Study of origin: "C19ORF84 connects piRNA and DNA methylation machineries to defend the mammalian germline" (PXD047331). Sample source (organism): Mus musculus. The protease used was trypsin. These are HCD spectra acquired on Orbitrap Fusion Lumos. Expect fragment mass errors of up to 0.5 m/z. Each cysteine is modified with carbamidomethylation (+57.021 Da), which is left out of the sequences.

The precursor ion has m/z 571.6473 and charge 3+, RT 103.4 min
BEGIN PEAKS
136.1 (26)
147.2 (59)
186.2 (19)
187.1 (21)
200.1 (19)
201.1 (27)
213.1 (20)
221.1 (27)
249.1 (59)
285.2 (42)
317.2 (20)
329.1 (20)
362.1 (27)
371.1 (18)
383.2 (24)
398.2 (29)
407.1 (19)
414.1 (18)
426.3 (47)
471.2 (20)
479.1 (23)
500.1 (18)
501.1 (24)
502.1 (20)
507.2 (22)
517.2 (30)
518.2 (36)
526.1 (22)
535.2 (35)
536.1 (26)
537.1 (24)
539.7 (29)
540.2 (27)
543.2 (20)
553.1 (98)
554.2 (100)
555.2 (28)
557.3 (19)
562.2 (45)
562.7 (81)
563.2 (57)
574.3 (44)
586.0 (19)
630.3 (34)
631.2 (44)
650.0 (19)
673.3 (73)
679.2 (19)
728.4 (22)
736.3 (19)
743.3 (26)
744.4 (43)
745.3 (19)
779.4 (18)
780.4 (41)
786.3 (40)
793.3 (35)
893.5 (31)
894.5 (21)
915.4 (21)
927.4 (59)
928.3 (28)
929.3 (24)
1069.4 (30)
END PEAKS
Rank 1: KLLAPDCEIVQELGK
Confidence: 99%
Lower-ranked matches: -
Modified residues: only the fixed ones | Molecular formula: C75H129N19O24S | Calculated mass: 1711.9179 Da | Precursor error: +1.3 ppm | Share of listed intensity explained: 22% | Bonds covered: 9 of 14 | Observed mass: 1711.920 Da
Assignments:
BEGIN PEAKS
136.1 (26) [unknown]
147.2 (59) [y1+]
186.2 (19) [unknown]
187.1 (21) [unknown]
200.1 (19) [unknown]
201.1 (27) [unknown]
213.1 (20) [unknown]
221.1 (27) [unknown]
249.1 (59) [unknown]
285.2 (42) [unknown]
317.2 (20) [y3+]
329.1 (20) [unknown]
362.1 (27) [unknown]
371.1 (18) [unknown]
383.2 (24) [unknown]
398.2 (29) [unknown]
407.1 (19) [unknown]
414.1 (18) [unknown]
426.3 (47) [b4+]
471.2 (20) [unknown]
479.1 (23) [unknown]
500.1 (18) [unknown]
501.1 (24) [unknown]
502.1 (20) [unknown]
507.2 (22) [unknown]
517.2 (30) [unknown]
518.2 (36) [unknown]
526.1 (22) [unknown]
535.2 (35) [unknown]
536.1 (26) [unknown]
537.1 (24) [unknown]
539.7 (29) [unknown]
540.2 (27) [unknown]
543.2 (20) [unknown]
553.1 (98) [unknown]
554.2 (100) [unknown]
555.2 (28) [unknown]
557.3 (19) [y5-NH3+]
562.2 (45) [unknown]
562.7 (81) [unknown]
563.2 (57) [unknown]
574.3 (44) [y5+]
586.0 (19) [unknown]
630.3 (34) [unknown]
631.2 (44) [unknown]
650.0 (19) [unknown]
673.3 (73) [y6+]
679.2 (19) [unknown]
728.4 (22) [unknown]
736.3 (19) [y13++]
743.3 (26) [unknown]
744.4 (43) [unknown]
745.3 (19) [unknown]
779.4 (18) [unknown]
780.4 (41) [unknown]
786.3 (40) [y7+]
793.3 (35) [y14++]
893.5 (31) [unknown]
894.5 (21) [unknown]
915.4 (21) [y8+]
927.4 (59) [b8+]
928.3 (28) [b8+ 13C]
929.3 (24) [unknown]
1069.4 (30) [unknown]
END PEAKS